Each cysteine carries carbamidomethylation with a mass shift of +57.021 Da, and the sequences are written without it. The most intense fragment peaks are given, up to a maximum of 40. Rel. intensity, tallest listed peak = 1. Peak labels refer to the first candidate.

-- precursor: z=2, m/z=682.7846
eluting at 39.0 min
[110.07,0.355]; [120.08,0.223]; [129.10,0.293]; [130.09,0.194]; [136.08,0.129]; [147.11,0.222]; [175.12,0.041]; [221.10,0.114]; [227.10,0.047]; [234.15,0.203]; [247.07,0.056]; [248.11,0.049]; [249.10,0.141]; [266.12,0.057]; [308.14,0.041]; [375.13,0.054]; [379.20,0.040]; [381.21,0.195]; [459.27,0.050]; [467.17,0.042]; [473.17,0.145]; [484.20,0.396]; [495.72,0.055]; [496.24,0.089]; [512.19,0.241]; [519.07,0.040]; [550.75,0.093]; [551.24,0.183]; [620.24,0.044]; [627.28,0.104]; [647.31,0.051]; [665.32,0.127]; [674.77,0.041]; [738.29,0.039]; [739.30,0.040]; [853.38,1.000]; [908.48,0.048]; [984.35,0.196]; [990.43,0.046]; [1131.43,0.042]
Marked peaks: imm. H 110.07, imm. F 120.08, y1-H2O 129.10, y1-NH3 130.09, y1 147.11, int(PE) 227.10, y2 234.15, b2 247.07, int(QH) 266.12, b3 375.13, y3 381.21, int(PEMD) 473.17, a4 484.20, y8 2+ 495.72, y4 496.24, b4 512.19, y9-H2O 2+ 550.75, y9-NH3 2+ 551.24, int(PEMDF) 620.24, y5 627.28, b6 738.29, y6-NH3 739.30, y7 853.38, b8 984.35, y8 990.43, b9 1131.43
Match: MDQHPEMDFSK
Confidence in the match: almost certain, 99%
Mods: none | Formula: C57H85N15O20S2 | Precursor error: +0.7 ppm | Explained intensity: 83% | Bonds covered: 8 of 10 | From protein: Nuclear migration protein nudC (NUDC, Q9Y266) | Residues: 317-327 | Protein's organism: Homo sapiens | Measured neutral mass: 1363.555 Da | Order not fixed by the main ion series: M1-D2, P5-E6

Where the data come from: Species of origin: Homo sapiens. Acquired with HCD fragmentation.